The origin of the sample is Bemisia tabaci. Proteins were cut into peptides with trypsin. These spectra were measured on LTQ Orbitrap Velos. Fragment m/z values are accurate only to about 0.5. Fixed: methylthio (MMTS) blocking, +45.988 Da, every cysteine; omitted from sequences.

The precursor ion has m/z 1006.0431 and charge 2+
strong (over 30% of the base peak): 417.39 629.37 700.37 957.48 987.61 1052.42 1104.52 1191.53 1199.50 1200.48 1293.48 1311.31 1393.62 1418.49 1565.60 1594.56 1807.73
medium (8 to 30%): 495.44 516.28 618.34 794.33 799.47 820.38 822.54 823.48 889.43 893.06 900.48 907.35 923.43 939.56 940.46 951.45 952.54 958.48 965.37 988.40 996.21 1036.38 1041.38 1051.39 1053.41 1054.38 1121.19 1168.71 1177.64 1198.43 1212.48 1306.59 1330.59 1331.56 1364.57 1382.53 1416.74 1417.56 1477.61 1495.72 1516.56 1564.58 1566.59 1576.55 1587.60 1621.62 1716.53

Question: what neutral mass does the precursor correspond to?
2010.072 Da [(m/z − 1.00728) × 2].

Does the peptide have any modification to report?
No reportable modification.

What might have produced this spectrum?
1) ILYDISDSFGTVALVNVGK, probability 99%

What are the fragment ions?
516.28,y5
629.37,y6
700.37,y7
799.47,y8
900.48,y9
957.48,y10
1104.52,y11
1191.53,y12
1306.59,y13
1393.62,y14
1621.62,y16
893.06,y17²⁺
618.34,b5
820.38,b7
907.35,b8
1054.38,b9
1212.48,b11
1382.53,b13
1495.72,b14
1807.73,b17
889.43,b8-H2O
1036.38,b9-H2O
1293.48,b12-H2O
1364.57,b13-H2O
1477.61,b14-H2O
940.46,y10-NH3 or y18-H2O²⁺
958.48,y10 isotope

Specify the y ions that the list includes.
y5, y6, y7, y8, y9, y10, y11, y12, y13, y14, y16 and y17.